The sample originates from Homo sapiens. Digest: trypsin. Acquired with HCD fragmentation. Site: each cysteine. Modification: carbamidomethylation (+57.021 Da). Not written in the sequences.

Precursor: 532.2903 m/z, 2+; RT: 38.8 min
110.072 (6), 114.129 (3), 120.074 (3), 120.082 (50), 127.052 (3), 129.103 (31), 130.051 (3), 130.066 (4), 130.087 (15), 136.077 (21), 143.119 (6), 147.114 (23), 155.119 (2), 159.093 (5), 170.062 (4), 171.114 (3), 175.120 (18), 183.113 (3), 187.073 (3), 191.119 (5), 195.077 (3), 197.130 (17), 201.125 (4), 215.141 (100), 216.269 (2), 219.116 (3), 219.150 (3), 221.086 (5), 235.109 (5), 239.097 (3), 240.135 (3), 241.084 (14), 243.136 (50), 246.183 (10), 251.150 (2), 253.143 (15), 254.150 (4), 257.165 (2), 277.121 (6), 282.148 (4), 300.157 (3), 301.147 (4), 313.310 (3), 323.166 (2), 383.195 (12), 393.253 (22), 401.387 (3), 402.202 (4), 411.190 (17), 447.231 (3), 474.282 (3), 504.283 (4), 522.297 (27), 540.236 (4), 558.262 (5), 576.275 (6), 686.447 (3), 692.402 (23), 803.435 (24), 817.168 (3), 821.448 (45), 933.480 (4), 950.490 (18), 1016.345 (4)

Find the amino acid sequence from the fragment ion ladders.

The precursor at m/z 532.2903 with charge 2+ has a neutral mass of 1062.566 Da.

y ions read from the C-terminal end; the starting point is water plus a proton (19.018):
y1 147.114: +128.096 = K
y2 246.183: +99.069 = V
y3 393.253: +147.070 = F
y4 522.297: +129.044 = E
y6 692.402: +170.105 = possibly A + V, or G + L/I (order not shown)
y7 821.448: +129.046 = E
y8 950.490: +129.042 = E
Going from the last y ion to the whole peptide (MH+): 113.08 = L/I

These singly charged ions give only part of the sequence: LEE<gap 170.105>EFVK. Read L as L or I.

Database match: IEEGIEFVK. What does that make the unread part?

170.105: GI, 170.106 by calculation
Peptide mass: 1062.560 Da (calculated).

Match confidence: very strong
Fragment matches:
| m/z | ion |
|---|---|
| 215.14 | a2 |
| 120.08 | immonium F |
| 243.14 | b2 |
| 821.45 | y7 |
| 129.10 | y1-H2O |
| 522.30 | y4 |
| 803.44 | y7-H2O |
| 692.40 | y6 |
| 147.11 | y1 |
| 393.25 | y3 |
| 950.49 | y8 |
| 411.19 | b4-H2O |
| 130.09 | y1-NH3 |
| 246.18 | y2 |
| 143.12 | internal GI-CO |
| 277.12 | internal EF |
| 282.15 | internal EGI-H2O |
| 504.28 | y4-H2O |
| 187.07 | internal EG |
| 300.16 | internal EGI |
| 171.11 | internal GI |